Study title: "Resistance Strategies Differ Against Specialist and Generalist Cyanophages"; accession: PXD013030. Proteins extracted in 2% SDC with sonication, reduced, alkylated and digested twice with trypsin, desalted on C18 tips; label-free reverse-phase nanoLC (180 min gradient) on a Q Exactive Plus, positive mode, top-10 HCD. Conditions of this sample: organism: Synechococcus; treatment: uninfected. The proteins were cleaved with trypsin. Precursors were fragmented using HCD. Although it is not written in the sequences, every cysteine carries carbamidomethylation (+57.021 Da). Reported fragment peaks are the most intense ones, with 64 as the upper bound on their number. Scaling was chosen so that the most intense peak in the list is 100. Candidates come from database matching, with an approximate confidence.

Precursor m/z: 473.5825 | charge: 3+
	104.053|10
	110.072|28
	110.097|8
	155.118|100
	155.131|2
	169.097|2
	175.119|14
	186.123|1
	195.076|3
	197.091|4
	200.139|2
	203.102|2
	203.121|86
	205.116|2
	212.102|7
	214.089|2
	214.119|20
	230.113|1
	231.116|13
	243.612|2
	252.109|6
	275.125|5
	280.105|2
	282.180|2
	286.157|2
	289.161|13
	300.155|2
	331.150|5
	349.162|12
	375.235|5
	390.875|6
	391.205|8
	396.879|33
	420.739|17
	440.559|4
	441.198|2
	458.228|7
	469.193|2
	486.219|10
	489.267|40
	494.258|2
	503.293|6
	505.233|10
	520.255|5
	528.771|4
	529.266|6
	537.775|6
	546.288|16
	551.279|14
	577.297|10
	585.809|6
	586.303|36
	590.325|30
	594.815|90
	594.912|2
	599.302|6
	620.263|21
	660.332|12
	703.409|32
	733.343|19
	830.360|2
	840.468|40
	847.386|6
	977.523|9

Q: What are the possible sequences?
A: VMPNHHLSQTVR [near certain]

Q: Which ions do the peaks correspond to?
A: {"y(10)(2+)": 594.815, "a(2)": 203.121, "y(7)": 840.468, "y(8)(2+)": 489.267, "y(10)-NH3(2+)": 586.303, "y(10)(3+)": 396.879, "y(6)": 703.409, "y(5)": 590.325, "immonium H": 110.072, "y(7)(2+)": 420.739, "y(9)(2+)": 546.288, "y(1)": 175.119, "b(2)": 231.116, "int. PNH": 349.162, "y(11)(2+)": 660.332, "immonium M": 104.053, "int. PNHH": 486.219, "y(8)": 977.523, "int. PN": 212.102, "y(10)-H2O(2+)": 585.809, "int. PNHHL": 599.302, "int. NH": 252.109, "y(9)-NH3(2+)": 537.775, "y(4)": 503.293, "int. HH": 275.125, "y(3)": 375.235, "y(11)(3+)": 440.559, "int. QT": 230.113}
Another precursor seems to contribute: VNIDTDNR/2 at m/z 473.73, with b(2) 214.119, y(2) 289.161, y(4) 505.233, y(5) 620.263, y(6) 733.343, y(7) 847.386